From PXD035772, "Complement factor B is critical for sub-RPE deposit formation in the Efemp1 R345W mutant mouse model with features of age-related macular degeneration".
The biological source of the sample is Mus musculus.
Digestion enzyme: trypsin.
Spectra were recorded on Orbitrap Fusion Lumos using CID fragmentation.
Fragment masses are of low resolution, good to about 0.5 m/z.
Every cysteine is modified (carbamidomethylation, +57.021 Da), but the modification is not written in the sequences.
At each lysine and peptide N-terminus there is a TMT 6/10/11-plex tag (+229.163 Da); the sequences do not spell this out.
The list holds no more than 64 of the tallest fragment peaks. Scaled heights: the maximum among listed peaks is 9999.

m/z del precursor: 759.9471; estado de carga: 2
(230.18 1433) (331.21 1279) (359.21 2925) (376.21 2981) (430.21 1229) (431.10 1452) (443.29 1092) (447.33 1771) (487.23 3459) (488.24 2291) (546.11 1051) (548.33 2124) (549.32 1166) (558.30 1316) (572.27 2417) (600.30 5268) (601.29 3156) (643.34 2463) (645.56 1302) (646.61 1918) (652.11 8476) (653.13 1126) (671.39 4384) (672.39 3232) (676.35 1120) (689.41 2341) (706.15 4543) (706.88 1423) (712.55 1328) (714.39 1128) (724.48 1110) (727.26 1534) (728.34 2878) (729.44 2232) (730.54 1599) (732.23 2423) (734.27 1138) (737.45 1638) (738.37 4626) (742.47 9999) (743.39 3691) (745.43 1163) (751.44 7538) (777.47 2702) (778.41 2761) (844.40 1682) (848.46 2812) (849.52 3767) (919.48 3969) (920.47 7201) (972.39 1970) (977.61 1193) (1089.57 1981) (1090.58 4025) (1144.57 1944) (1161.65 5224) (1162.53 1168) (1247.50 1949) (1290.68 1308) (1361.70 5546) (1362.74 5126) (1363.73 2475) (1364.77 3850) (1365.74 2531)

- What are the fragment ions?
  a(1) at 331.21, b(1) at 359.21, y(1) at 376.21, b(2) at 430.21, y(2) at 447.33, b(3) at 487.23, y(3) at 548.33, b(4) at 600.30, a(5) at 643.34, b(5) at 671.39, y(4) at 676.35, a(6) at 714.39, b(6)-18 at 724.48, b(6) at 742.47, b(6) isotope at 743.39, y(5) at 777.47, y(6) at 848.46, y(7) at 919.48, y(9) at 1089.57

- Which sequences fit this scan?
  EAGIAATQTAK (99%)

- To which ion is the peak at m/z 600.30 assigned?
  The signal at m/z 600.30 is annotated b(4): the first 4 residues (EAGI), charge 1+.